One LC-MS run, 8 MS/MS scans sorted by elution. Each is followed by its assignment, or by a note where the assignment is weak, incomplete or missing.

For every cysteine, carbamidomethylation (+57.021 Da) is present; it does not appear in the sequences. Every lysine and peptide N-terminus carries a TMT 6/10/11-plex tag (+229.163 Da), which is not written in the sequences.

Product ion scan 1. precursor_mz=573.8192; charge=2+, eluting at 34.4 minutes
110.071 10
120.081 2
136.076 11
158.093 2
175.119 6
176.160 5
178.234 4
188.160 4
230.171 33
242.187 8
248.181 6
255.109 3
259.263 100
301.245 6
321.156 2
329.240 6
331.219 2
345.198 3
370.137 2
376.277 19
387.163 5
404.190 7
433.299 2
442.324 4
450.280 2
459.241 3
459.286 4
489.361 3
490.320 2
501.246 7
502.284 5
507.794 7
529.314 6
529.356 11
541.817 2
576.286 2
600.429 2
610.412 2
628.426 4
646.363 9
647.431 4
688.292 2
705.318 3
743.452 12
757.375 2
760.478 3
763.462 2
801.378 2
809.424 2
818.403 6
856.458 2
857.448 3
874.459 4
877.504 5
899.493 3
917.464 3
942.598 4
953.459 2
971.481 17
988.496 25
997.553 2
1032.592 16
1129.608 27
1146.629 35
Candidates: unidentified

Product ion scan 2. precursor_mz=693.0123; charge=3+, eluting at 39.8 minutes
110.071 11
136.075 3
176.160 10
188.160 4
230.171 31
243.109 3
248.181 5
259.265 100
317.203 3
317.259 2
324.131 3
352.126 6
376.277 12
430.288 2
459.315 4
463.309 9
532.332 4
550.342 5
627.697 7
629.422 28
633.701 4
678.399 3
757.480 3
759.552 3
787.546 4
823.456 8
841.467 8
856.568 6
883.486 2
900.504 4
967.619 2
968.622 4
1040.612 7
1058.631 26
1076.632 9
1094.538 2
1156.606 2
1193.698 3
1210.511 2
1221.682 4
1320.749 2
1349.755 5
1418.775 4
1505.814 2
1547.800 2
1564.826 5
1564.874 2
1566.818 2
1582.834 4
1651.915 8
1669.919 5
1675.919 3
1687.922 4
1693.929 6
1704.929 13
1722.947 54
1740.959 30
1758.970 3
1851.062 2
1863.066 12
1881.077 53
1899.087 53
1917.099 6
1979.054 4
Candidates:
  SLKS(+79.97)SDY(+79.97)QSSK, probability 55%
  SLKSS(+79.97)DY(+79.97)QSSK, probability 15%
  SLKS(+79.97)SDYQS(+79.97)SK, probability 10%
  something unlisted, probability 20%
Localization is not certain.
Ion assignments for the first candidate:
136.075: Y immonium
230.171: intact tag
317.203: b1
376.277: y1
430.288: b2
463.309: y2
532.332: y3-18
550.342: y3
678.399: y4
759.552: a3
787.546: b3
856.568: b4-98
1058.631: b6-98
1156.606: b6

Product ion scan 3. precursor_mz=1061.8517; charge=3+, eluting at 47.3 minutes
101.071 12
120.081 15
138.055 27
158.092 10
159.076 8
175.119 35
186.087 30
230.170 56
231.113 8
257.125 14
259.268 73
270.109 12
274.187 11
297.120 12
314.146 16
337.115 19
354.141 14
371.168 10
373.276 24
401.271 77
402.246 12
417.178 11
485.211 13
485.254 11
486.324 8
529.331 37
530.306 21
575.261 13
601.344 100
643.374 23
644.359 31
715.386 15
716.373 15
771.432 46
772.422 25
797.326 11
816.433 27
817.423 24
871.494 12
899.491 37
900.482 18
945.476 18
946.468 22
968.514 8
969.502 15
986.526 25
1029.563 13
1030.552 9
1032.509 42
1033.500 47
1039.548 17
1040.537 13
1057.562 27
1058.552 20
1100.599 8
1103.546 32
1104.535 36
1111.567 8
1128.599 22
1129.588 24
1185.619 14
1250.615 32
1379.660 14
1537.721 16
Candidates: no confident match

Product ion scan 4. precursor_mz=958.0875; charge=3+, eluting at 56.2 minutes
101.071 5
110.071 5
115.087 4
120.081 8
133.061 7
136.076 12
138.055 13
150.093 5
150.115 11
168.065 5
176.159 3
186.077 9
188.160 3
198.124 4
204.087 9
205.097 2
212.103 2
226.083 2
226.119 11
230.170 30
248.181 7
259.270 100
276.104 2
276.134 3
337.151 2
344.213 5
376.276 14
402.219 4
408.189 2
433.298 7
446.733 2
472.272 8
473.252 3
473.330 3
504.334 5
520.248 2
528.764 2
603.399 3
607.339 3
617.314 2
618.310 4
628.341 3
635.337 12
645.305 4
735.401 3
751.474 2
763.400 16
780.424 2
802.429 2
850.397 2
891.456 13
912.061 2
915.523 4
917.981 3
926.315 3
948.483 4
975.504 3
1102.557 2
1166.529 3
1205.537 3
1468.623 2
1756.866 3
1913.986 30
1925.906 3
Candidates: no reliable match

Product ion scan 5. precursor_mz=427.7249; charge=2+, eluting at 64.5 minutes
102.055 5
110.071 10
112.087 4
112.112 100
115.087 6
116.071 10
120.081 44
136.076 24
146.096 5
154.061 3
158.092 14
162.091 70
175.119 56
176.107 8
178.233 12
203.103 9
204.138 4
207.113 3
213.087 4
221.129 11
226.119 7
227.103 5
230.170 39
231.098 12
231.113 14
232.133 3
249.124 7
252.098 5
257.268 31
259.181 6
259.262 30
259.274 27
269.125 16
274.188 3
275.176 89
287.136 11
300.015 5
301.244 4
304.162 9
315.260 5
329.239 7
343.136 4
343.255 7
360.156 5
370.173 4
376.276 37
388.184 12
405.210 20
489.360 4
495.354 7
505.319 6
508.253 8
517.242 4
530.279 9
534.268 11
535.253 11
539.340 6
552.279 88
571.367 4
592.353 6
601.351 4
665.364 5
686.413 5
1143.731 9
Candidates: no peptide assigned

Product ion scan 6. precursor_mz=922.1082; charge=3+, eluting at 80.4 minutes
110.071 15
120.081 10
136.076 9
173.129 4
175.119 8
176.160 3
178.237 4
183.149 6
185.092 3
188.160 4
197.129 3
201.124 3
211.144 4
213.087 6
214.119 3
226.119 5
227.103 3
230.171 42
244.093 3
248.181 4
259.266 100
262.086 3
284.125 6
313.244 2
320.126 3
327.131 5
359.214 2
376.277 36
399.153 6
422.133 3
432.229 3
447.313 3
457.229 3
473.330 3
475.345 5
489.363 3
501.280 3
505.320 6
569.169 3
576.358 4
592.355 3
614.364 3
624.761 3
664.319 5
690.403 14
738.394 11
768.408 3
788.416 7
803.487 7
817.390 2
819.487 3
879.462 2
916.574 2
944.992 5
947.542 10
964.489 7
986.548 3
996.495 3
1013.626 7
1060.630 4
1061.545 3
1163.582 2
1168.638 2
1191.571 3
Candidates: no confident match

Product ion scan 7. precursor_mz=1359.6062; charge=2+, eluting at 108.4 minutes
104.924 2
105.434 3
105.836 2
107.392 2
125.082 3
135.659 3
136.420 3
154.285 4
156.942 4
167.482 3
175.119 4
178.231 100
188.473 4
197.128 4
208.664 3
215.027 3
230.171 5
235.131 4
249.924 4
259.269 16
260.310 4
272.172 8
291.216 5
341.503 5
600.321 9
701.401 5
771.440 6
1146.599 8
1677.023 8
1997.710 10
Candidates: unidentified

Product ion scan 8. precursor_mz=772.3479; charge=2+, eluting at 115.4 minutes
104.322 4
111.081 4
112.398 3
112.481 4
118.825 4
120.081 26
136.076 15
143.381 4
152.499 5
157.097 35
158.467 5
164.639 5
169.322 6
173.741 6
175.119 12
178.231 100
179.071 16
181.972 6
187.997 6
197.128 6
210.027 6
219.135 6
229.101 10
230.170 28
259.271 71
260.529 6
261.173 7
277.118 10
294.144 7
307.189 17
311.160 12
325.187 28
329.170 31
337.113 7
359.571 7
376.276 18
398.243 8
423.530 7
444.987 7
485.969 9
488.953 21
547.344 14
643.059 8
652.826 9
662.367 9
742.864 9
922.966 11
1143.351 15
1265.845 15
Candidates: unassigned

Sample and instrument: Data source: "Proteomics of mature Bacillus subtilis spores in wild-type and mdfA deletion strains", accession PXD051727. Sample organism: Bacillus subtilis PY79. Sample conditions: strain: PY79; material: mature spores; extract: high pH reversed-phase peptide fraction; fraction: 2. enzyme=trypsin. MS used: Orbitrap Fusion.